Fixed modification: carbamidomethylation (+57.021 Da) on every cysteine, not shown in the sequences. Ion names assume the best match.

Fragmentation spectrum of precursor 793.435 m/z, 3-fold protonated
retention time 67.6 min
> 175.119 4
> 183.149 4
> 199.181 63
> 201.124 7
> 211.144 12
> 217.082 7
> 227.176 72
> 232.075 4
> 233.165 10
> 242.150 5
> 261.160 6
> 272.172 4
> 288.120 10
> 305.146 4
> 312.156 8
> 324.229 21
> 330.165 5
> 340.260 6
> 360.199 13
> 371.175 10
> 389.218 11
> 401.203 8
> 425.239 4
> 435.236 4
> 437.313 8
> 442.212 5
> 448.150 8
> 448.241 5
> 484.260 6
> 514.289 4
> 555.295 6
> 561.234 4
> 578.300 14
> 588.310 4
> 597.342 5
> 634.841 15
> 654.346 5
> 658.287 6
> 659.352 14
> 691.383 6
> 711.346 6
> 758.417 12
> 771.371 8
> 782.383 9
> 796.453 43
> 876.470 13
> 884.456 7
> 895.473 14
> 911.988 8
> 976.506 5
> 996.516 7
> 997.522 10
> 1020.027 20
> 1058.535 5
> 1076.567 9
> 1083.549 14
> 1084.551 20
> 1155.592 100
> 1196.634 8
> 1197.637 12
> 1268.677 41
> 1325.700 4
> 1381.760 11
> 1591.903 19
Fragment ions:
| m/z | ion |
|---|---|
| 175.119 | y1 |
| 183.149 | internal PL-CO |
| 199.181 | a2 |
| 201.124 | internal IS |
| 211.144 | internal PL |
| 217.082 | internal SE |
| 227.176 | b2 |
| 232.075 | internal AC |
| 288.120 | internal SEA |
| 312.156 | internal ISE-H2O |
| 324.229 | internal PLI |
| 330.165 | internal ISE |
| 340.260 | b3 |
| 360.199 | y3 |
| 371.175 | internal CPL |
| 401.203 | internal ISEA |
| 437.313 | internal PLIL |
| 442.212 | internal ACPL |
| 448.150 | internal SEAC |
| 448.241 | y8++ |
| 484.260 | internal CPLI |
| 578.300 | y10++ |
| 588.310 | y5 |
| 634.841 | y11++ |
| 659.352 | y6 |
| 691.383 | y12++ |
| 758.417 | y7 |
| 796.453 | y14++ |
| 876.470 | y15++ |
| 884.456 | b8 |
| 895.473 | y8 |
| 911.988 | y16++ |
| 976.506 | y17++ |
| 1020.027 | y18++ |
| 1058.535 | y9 |
| 1076.567 | y19++ |
| 1155.592 | y10 |
| 1268.677 | y11 |
| 1381.760 | y12 |
| 1591.903 | y14 |
Leading candidate: LLISEACPLILPYHVALDNAR (confidence 99%)
Mods: only the fixed ones
Elemental formula: C108H176N28O30S
Theoretical neutral mass: 2377.2828 Da
Share of listed intensity explained: 79%
Bond coverage: 17 of 20
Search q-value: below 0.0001
Source protein: Adenylosuccinate synthetase 2 (purA2, Q7MAX9)
Position in protein: 98-118
Likely interfering peptide: FLQLSTLAFEYPR/2 at m/z 792.93, with b2 261.160, y2 272.172, b3 389.218, y3 435.236, y5 711.346, y6 782.383, y8 996.516, y9 1083.549, y10 1196.634

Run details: The material is from Photorhabdus laumondii. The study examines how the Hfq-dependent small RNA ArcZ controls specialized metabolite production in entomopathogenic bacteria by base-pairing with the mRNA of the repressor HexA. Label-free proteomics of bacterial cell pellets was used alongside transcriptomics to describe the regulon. Enzyme used for proteolysis: trypsin. The instrument in this experiment was Q Exactive.